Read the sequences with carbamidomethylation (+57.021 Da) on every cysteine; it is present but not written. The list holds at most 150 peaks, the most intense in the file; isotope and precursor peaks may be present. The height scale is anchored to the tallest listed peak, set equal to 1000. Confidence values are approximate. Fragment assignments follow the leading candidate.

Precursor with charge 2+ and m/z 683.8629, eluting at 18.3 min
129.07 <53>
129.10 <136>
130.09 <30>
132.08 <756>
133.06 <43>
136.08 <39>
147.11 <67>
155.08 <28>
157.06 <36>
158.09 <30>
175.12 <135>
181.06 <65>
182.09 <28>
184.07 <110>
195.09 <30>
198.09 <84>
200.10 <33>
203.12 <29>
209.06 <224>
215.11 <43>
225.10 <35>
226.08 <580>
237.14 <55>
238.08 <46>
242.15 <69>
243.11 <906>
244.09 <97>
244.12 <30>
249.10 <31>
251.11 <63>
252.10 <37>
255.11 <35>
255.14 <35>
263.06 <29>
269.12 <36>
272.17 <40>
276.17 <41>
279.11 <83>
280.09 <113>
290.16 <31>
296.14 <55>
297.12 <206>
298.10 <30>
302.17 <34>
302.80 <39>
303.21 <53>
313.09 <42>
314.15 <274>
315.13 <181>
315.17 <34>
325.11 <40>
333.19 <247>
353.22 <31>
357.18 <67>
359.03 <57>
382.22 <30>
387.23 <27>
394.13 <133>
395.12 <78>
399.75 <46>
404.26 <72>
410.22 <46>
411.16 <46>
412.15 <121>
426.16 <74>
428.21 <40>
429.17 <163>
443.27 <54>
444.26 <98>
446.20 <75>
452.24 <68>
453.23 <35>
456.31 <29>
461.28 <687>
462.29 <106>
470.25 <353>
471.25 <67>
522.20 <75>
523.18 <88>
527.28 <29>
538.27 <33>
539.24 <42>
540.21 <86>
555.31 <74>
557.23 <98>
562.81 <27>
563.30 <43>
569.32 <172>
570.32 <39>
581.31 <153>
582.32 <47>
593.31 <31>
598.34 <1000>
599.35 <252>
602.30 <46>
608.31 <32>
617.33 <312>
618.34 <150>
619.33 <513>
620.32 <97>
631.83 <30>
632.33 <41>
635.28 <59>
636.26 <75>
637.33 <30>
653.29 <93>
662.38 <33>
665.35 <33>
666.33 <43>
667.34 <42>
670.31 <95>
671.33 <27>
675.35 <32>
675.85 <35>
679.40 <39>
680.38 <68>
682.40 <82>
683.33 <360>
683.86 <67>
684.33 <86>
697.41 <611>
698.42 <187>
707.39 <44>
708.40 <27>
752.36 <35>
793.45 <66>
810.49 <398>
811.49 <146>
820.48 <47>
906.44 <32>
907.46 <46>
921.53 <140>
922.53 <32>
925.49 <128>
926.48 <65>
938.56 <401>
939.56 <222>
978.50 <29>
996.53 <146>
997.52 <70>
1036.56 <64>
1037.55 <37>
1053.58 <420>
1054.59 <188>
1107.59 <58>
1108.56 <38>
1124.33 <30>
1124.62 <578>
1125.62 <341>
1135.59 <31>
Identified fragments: 598.34 y5; 243.11 b2; 461.28 y4; 697.41 y6; 226.08 b2-NH3; 1124.62 y10; 1053.58 y9; 938.56 y8; 810.49 y7; 1125.62 y10 M+1; 314.15 b3; 599.35 y5 M+1; 939.56 y8 M+1; 297.12 b3-NH3; 1054.59 y9 M+1; 698.42 y6 M+1; 315.13 int. QAD; 429.17 b4; 581.31 y5-NH3; 811.49 y7 M+1; 921.53 y8-NH3; 129.10 y1-H2O; 412.15 b4-NH3; 462.29 y4 M+1; 444.26 y4-NH3; 557.23 b5; 244.09 int. DQ; 670.31 b6; 653.29 b6-NH3; 540.21 b5-NH3; 404.26 y3; 242.15 int. QL; 452.24 int. HGTR; 680.38 y6-NH3; 147.11 y1; 357.18 int. DQL; 683.86 p²⁺; 1036.56 y9-NH3; 1107.59 y10-NH3; 237.14 int. VH; 296.14 b3-H2O; 443.27 y4-H2O; 303.21 y2; 582.32 y5-NH3 M+1; 602.30 b11-NH3²⁺; 411.16 b4-H2O; 215.11 a2; 428.21 int. ADQL; 679.40 y6-H2O; 752.36 b7-NH3; 225.10 b2-H2O; 675.85 p-NH3²⁺ M+1; 200.10 int. QA; 675.35 p-NH3²⁺; 906.44 b8; 195.09 int. HG; 130.09 y1-NH3; 562.81 y10²⁺; 387.23 y3-NH3
Putative peptide: NQADQLVHGTRK, probability 99%
Modified residues: none | Monoisotopic mass: 1365.7113 Da | Bonds covered: 10 of 11 | Protein match: Chaperone protein DnaK (dnaK, B4F2V5) | Location: 537-548 | Observed mass: 1365.711 Da | Order not shown by the fragments: N1-Q2

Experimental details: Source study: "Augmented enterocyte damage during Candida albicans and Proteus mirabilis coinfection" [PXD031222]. Organisms in this study: Candida albicans and Proteus mirabilis HI4320. The protease here was trypsin. The mass spectrometer was Q Exactive HF.